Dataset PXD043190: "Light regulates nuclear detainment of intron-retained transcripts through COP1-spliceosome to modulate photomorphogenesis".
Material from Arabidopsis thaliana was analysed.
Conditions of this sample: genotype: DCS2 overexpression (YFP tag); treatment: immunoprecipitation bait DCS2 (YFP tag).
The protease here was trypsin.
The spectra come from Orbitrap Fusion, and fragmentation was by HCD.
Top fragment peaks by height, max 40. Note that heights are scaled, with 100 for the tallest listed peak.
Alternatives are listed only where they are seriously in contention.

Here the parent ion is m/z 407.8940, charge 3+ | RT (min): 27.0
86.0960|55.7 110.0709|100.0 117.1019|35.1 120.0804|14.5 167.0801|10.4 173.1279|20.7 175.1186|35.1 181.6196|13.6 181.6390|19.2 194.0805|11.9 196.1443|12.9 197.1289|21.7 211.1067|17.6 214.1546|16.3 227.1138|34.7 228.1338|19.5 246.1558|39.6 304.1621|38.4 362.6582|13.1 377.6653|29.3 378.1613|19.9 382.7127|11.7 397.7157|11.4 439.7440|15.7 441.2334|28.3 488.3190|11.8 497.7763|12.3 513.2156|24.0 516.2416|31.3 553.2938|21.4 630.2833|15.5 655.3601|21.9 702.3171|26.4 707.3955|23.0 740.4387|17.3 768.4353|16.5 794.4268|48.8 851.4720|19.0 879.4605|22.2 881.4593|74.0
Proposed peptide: VQLSSGARPVHA
Est. probability: 0.90
PTMs: none
Molecular formula: C52H88N18O16
Mass error: -2.0 ppm
Share of listed intensity explained: 49%
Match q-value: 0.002
Measured neutral mass: 1220.660 Da
Cleavage: one end was not made by the enzyme
Stretches of unproven order: V1-Q2, G6-V10, H11-A12
Annotated peaks:
110.07,immonium H
881.46,y9
86.10,immonium L/I
794.43,y8
227.11,y2
441.23,y9²⁺
707.40,y7
879.46,b9-NH3
197.13,internal-PV
553.29,y11-NH3²⁺
228.13,b2
211.11,b2-NH3
439.74,b9-H2O²⁺
497.78,y10²⁺
397.72,y8²⁺